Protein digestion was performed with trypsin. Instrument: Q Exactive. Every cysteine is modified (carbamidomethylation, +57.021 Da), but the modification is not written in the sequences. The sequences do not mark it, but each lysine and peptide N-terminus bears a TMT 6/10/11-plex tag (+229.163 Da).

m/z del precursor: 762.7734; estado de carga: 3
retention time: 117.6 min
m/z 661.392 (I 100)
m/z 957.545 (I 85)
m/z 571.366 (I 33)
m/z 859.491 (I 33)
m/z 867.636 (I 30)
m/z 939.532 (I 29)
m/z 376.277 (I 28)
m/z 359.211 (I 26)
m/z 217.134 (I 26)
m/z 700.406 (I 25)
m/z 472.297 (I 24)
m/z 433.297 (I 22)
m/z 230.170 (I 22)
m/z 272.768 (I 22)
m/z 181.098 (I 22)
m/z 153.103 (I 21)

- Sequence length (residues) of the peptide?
  17 amino acid residues.

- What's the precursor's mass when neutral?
  Mass (neutral) 2285.298 Da, computed as (m/z − 1.00728) × 3.

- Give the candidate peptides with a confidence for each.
    ELVEVTGIPFLPTPMGK [99%]

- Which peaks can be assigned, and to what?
  - y1, 376.277
- y2, 433.297
- y4, 661.392
- y6, 859.491
- b1, 359.211
- b2, 472.297
- b3, 571.366
- b4, 700.406
- b7, 957.545
- b7-H2O, 939.532
- tag ion, 230.170

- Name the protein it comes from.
  2-hydroxyacyl-CoA lyase 1 (hacl1, Q6NYI5), residues 225 to 241.

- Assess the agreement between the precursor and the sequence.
  Calculation gives m/z 762.7776, hence an error of -5.6 ppm.

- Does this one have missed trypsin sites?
  There are none.

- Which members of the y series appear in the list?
  y1, y2, y4 and y6.